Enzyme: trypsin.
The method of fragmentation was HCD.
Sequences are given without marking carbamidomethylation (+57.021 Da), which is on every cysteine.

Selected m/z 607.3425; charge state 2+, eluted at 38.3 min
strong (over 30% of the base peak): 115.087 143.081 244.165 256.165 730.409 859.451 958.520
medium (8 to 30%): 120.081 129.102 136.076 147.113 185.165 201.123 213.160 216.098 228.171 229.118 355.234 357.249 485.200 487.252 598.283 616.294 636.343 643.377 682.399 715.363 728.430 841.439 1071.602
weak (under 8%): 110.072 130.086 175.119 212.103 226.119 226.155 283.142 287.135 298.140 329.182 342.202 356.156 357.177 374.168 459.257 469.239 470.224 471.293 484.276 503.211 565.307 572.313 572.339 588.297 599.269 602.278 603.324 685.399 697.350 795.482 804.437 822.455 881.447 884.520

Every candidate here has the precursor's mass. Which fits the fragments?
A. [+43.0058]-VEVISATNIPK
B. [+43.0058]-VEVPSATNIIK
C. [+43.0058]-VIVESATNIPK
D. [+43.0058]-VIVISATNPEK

Answer: C
Count of matched b and y ions: 10 for A, 3 for B, 14 for C and 9 for D.

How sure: probable, 90%
Fragment ions: y1 147.113, y2 244.165, y3 357.249, y4 471.293, y5 572.339, y6 643.377, y7 730.409, y8 859.451, y9 958.520, y10 1071.602, b1 143.081, b2 256.165, b3 355.234, b4 484.276, y1-H2O 129.102, y1-NH3 130.086, y2-H2O 226.155, y8-H2O 841.439, a1 115.087, a2 228.171, int. IV-CO 185.165, int. VE-CO 201.123, int. IV 213.160, int. TN 216.098, int. VE 229.118, int. ATN 287.135, int. TNI 329.182, int. IVE 342.202, int. SATN 374.168